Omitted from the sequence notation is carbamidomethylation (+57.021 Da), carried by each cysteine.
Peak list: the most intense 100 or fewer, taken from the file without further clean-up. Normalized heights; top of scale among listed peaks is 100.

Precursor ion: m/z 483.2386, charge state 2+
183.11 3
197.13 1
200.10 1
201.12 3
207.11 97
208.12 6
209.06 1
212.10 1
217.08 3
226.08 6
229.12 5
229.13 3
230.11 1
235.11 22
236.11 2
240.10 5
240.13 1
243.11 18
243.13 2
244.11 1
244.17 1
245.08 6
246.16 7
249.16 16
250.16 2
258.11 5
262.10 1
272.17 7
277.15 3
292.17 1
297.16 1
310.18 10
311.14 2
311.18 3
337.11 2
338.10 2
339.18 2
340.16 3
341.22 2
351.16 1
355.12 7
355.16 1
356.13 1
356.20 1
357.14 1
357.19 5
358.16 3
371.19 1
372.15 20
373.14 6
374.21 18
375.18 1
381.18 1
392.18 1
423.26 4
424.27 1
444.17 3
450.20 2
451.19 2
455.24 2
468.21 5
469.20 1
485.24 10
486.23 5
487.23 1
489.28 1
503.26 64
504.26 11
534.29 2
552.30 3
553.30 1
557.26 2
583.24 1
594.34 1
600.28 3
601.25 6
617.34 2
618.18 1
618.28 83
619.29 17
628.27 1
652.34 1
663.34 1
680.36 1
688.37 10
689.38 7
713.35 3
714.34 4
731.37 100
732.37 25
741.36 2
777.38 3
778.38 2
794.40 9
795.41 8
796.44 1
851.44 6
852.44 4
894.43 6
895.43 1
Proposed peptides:
1. AYLDEQAR: firm
Chemical formula: C41H64N12O15
Calculated mass: 964.4614 Da
Precursor error: +1.3 ppm
Share of listed intensity explained: 74%
Bonds covered: 6 of 7
Organism: Leishmania mexicana
Measured neutral mass: 964.463 Da
Ion assignments: 200.10 = internal QA | 201.12 = internal LD-CO | 207.11 = a2 | 208.12 = a2 M+1 | 217.08 = internal DE-CO | 229.12 = internal LD | 229.13 = y2-NH3 | 230.11 = internal EQ-CO | 235.11 = b2 | 236.11 = b2 M+1 | 240.10 = internal EQ-H2O | 245.08 = internal DE | 246.16 = y2 | 249.16 = internal YL-CO | 250.16 = internal YL-CO M+1 | 258.11 = internal EQ | 277.15 = internal YL | 356.20 = y3-H2O | 357.19 = y3-NH3 | 358.16 = internal LDE | 374.21 = y3 | 392.18 = internal YLD | 444.17 = internal DEQA | 485.24 = y4-H2O | 486.23 = y4-NH3 | 487.23 = y4-NH3 M+1 | 503.26 = y4 | 504.26 = y4 M+1 | 600.28 = y5-H2O | 601.25 = y5-NH3 | 618.28 = y5 | 619.29 = y5 M+1 | 713.35 = y6-H2O | 714.34 = y6-NH3 | 731.37 = y6 | 732.37 = y6 M+1 | 894.43 = y7 | 895.43 = y7 M+1

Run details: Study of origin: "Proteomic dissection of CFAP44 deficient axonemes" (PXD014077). organism=Leishmania mexicana MHOM/GT/2001/U1103. Recorded for this sample: strain: MHOM/GT/2001/U1103 Cas9 T7; material: flagellar skeletons (axonemes) of promastigotes; genotype: parental (Cas9 T7); extract: detergent- and salt-insoluble flagellar skeleton fraction. The proteins were cleaved with trypsin. Run on Q Exactive, fragmented with HCD.